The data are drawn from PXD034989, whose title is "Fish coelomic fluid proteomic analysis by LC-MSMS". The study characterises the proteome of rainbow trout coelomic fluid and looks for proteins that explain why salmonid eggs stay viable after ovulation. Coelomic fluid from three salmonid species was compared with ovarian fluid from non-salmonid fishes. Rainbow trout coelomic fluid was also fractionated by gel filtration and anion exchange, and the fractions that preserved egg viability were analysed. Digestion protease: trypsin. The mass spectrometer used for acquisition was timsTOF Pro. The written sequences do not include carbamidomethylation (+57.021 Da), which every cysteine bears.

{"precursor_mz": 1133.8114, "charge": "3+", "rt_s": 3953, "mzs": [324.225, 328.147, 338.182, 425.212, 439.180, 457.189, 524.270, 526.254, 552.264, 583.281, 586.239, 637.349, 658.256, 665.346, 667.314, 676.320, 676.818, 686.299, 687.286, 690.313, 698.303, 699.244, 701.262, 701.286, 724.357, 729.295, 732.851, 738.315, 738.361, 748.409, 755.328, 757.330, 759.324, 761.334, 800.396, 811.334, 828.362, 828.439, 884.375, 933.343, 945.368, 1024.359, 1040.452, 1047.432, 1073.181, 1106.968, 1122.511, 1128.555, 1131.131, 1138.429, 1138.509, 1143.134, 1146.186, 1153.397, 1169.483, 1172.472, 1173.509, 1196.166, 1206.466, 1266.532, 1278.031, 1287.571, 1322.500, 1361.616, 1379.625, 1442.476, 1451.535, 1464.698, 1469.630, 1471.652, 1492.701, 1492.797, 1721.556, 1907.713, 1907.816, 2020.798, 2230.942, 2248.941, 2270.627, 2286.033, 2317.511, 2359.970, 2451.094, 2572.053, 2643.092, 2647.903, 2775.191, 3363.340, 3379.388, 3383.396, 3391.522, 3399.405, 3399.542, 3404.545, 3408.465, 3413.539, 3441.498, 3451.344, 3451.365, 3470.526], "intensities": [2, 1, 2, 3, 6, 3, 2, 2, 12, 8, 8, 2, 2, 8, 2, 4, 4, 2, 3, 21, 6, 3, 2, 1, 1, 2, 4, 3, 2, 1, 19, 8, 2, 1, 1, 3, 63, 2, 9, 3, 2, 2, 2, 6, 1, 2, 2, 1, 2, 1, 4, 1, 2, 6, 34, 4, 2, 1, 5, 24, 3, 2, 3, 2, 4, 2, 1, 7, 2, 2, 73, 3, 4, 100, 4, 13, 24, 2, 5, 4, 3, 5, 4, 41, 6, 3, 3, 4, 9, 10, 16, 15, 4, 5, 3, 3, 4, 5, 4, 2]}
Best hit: VPSCGNAAAPDEPLIPTEEEDCYEGDGTSYR
Chance of being right: 99%
Calculated monoisotopic mass: 3398.4191 Da; Matched intensity: 70%; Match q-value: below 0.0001; Order taken from the database: V1-A7, P10-D11, P16-E19, D21-C22, Y30-R31
What each peak is: PLI internal 324.225 | PTE internal 328.147 | y2+ 338.182 | y3+ 425.212 | PDEP internal 439.180 | PTEE internal 457.189 | y4+ 526.254 | PDEPL internal 552.264 | y5+ 583.281 | PDEPLI internal 665.346 | b7+ 686.299 | y6+ 698.303 | PTEEED internal 701.262 | y7+ 755.328 | b8+ 757.330 | b9-NH3+ 811.334 | b9+ 828.362 | y8+ 884.375 | y16-H2O++ 945.368 | b11+ 1040.452 | y9+ 1047.432 | y19-H2O++ 1106.968 | b12+ 1169.483 | b13+ 1266.532 | y22-NH3++ 1278.031 | y11+ 1322.500 | b14-H2O+ 1361.616 | b14+ 1379.625 | y12+ 1451.535 | y27-H2O++ 1469.630 | b15+ 1492.701 | y16+ 1907.713 | y17+ 2020.798 | y19+ 2230.942 | y20+ 2359.970 | y22+ 2572.053 | y23+ 2643.092 | p+ 3399.405